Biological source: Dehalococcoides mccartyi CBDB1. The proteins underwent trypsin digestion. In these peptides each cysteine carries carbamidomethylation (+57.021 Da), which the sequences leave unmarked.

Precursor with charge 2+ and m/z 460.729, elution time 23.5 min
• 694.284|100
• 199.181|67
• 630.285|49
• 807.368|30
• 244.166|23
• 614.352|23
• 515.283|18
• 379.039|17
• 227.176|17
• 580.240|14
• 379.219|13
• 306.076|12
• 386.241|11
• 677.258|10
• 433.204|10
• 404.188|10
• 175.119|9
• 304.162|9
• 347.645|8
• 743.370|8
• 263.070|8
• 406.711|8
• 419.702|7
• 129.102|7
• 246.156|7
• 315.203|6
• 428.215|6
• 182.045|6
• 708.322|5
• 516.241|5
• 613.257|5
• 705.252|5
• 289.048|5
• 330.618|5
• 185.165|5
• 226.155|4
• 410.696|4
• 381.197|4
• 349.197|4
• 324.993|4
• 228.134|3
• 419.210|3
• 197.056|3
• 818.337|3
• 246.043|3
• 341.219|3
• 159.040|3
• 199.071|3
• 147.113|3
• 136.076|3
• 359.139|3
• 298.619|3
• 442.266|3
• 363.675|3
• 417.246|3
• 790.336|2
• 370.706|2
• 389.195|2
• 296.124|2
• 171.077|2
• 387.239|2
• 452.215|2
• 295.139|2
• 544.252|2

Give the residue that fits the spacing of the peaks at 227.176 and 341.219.
The step is 114.043; asparagine (N) has residue mass 114.043 and matches it.

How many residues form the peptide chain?
7 residues.

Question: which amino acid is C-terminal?
Arginine, symbol R.

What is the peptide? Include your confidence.
LLNM[Oxidation]EER, 99%

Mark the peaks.
175.119,y(1)
199.181,a(2)
227.176,b(2)
228.134,LN internal
304.162,y(2)
341.219,b(3)
347.645,y(5)^2
404.188,y(6)^2
433.204,y(3)
452.215,p-17^2
516.241,y(4)-64
580.240,y(4)
630.285,y(5)-64
677.258,y(5)-17
694.284,y(5)
743.370,y(6)-64
790.336,y(6)-17
807.368,y(6)

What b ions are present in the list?
b2 and b3.

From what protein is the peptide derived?
ATP-dependent Clp protease, ATP-binding subunit ClpC (clpA, A0A916KN40), residues 498 to 504.

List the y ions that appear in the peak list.
y1, y2, y3, y4, y5 and y6.